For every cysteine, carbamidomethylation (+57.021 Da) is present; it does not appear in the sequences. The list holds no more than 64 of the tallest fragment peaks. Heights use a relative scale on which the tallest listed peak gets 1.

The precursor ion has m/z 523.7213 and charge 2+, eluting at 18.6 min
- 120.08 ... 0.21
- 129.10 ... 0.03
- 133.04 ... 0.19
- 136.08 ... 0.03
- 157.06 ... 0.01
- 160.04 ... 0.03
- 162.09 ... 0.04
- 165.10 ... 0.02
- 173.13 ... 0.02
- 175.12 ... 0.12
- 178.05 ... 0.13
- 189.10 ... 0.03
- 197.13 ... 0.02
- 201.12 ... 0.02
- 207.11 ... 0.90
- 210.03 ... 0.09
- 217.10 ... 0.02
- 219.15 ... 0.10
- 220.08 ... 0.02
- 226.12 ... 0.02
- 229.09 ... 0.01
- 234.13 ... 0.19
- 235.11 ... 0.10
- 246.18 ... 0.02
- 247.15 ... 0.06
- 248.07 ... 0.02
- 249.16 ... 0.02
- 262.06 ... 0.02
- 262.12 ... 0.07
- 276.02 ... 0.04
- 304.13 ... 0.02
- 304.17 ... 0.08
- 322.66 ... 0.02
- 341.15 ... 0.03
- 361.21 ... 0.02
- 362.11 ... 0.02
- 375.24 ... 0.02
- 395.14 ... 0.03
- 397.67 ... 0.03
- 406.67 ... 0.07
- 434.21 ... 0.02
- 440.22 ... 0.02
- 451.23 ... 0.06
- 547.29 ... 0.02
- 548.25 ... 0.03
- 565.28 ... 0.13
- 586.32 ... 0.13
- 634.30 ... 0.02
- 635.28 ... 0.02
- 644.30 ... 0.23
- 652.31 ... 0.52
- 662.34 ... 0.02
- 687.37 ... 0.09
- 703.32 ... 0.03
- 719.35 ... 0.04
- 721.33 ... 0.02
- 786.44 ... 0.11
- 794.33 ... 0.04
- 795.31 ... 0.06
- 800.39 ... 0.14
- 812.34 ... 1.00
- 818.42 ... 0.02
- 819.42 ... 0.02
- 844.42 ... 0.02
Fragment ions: 175.12 (y1), 304.17 (y2), 451.23 (y3), 565.28 (y4), 652.31 (y5), 812.34 (y6), 406.67 (y6++), 235.11 (b2), 395.14 (b3), 434.21 (y3-NH3), 548.25 (y4-NH3), 634.30 (y5-H2O), 635.28 (y5-NH3), 794.33 (y6-H2O), 795.31 (y6-NH3), 397.67 (y6-H2O++), 217.10 (b2-H2O), 207.11 (a2), 220.08 (internal CS-CO), 234.13 (internal NF-CO), 248.07 (internal CS), 262.12 (internal NF), 362.11 (internal CSN), 120.08 (imm F), 133.04 (imm C(cam))
Best match: SFCSNFER, probability 0.99
Modified residues: only the fixed ones; Formula: C44H63N13O15S; Precursor error: -0.7 ppm; Bond coverage: 6 of 7; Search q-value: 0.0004; Order not fixed by the main ion series: S1-F2

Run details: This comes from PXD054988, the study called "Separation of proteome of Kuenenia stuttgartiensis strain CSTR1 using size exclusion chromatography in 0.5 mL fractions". Organism(s): Candidatus Kuenenia stuttgartensis. Experimental condition: run type: fraction series; strain: CSTR1; material: cell extract; extract: size exclusion fraction F18 (0.5 mL); fraction: F18. The proteins were cleaved with trypsin. Instrument and fragmentation method: Orbitrap Fusion, HCD.